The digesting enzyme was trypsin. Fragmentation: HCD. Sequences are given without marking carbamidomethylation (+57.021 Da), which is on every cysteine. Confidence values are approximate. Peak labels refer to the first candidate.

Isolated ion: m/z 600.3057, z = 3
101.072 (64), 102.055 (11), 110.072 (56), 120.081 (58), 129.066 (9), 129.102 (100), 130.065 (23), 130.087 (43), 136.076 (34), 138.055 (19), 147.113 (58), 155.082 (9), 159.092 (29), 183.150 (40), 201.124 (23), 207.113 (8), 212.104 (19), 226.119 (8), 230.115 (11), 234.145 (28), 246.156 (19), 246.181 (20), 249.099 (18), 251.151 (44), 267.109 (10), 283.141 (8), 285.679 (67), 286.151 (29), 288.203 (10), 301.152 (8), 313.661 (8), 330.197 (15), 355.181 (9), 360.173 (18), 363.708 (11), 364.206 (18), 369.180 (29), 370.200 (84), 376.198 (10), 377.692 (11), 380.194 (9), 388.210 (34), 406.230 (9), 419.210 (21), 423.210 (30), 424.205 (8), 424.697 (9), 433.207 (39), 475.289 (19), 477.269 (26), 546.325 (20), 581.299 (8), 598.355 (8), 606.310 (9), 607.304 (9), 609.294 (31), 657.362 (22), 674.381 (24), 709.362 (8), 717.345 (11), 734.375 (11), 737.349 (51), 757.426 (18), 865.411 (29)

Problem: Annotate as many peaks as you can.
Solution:
imm Q 101.072
a1 102.055
imm H 110.072
y1-H2O 129.102
y1-NH3 130.087
y1 147.113
imm W 159.092
y2 246.181
int. QAT-H2O 283.141
b2 286.151
int. QAT 301.152
b5-H2O²⁺ 360.173
b5²⁺ 369.180
b3 423.210
b6-H2O²⁺ 424.205
b6-NH3²⁺ 424.697
b6²⁺ 433.207
y4 475.289
y5 546.325
a4 581.299
b4 609.294
y6-NH3 657.362
y6 674.381
b5 737.349
y7-CH4SO 757.426
b6 865.411

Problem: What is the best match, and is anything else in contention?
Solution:
1. ERHWQQLM[Oxidation]QATQVK	99%
Apparently also in the isolation window: HLHPIQTSFQEATASK (3+, m/z 598.98): y2 234.145, b2 251.151, b3 388.210, y4 406.230, y5 477.269, y6 606.310